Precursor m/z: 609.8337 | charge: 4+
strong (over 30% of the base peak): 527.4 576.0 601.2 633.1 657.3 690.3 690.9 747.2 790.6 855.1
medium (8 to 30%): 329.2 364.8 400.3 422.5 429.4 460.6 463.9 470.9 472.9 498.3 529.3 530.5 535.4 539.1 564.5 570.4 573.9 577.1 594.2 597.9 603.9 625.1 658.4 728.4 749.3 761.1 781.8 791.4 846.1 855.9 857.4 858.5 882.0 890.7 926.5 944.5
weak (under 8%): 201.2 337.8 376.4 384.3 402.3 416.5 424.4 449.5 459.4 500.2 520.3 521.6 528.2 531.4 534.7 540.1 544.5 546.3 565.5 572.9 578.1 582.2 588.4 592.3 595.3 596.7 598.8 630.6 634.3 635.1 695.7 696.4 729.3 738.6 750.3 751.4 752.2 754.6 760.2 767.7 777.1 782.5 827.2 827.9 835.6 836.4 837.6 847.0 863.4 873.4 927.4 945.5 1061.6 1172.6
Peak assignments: b1 (329.2) | y4(2+) (337.8) | b2 (400.3) | y9(3+) (422.5) | b6(2+) (429.4) | y10(3+) (460.6) | y6(2+) (470.9) | y11(3+) (498.3) | y12(3+) or y7(2+) (527.4) | b3 (529.3) | y13(3+) (570.4) | y8(2+) (576.0) | y14(3+) (594.2) | y9(2+) (633.1) | b4 (657.3) | b4+i (658.4) | y10(2+) (690.3) | b5 (728.4) | b5+i (729.3) | y11(2+) (747.2) | y12(2+) (790.6) | y13-H2O(2+) (846.1) | y13(2+) (855.1) | b6 (857.4) | b6+i (858.5) | y14(2+) (890.7) | b7-H2O (926.5) | b7 (944.5) | b9 (1172.6)
Shortlist: {"[TMT6plex]-VAEQAESIDNPLHEAAK[TMT6plex]R": "near certain, 99%"}
Modifications: a TMT 6/10/11-plex tag on the N-terminus and a TMT 6/10/11-plex tag on K17
Share of listed intensity explained: 53%
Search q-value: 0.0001
Protein: Osteoclast-stimulating factor 1 (Ostf1, Q6P686)
Protein positions: 66-83
Organism: Rattus norvegicus

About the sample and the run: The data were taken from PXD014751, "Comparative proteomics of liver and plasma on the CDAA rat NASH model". The sample comes from Rattus norvegicus. The sample: strain: Han Wistar (RjHan:WI); time: 12 weeks on diet; diet: CDAA and CSAA animals mixed in one TMT plex. Peptides were produced with trypsin as the protease. The instrument was Orbitrap Fusion Lumos, and the fragmentation method was CID. Fragment m/z values are accurate only to about 0.5.